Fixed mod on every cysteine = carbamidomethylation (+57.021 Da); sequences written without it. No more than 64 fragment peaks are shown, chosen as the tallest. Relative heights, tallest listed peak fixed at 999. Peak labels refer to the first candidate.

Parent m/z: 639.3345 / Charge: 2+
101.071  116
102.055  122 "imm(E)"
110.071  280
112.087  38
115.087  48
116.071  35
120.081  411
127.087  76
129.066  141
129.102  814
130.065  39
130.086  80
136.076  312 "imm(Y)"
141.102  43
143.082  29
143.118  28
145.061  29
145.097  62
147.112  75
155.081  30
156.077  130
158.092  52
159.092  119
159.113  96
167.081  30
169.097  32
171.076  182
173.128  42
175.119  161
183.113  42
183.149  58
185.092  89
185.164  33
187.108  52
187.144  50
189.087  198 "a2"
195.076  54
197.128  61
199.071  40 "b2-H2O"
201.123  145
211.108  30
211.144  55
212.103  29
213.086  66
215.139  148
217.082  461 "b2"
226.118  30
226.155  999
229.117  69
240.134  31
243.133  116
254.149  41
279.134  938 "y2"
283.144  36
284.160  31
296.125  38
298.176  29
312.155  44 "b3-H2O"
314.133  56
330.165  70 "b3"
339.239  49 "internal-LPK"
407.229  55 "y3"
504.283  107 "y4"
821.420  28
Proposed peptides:
* TDLETTLPKPY (prob. 0.99)
Modified residues: none | Molecular formula: C58H92N12O20 | Mass error: -0.5 ppm | Bonds covered: 5 of 10 | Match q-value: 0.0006 | Peptide ends: one end was not made by the enzyme | Residues the ladder does not order: T1-D2, E4-L7, P10-Y11

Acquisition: Protein digestion was performed with trypsin. The technique used to fragment the peptides was HCD.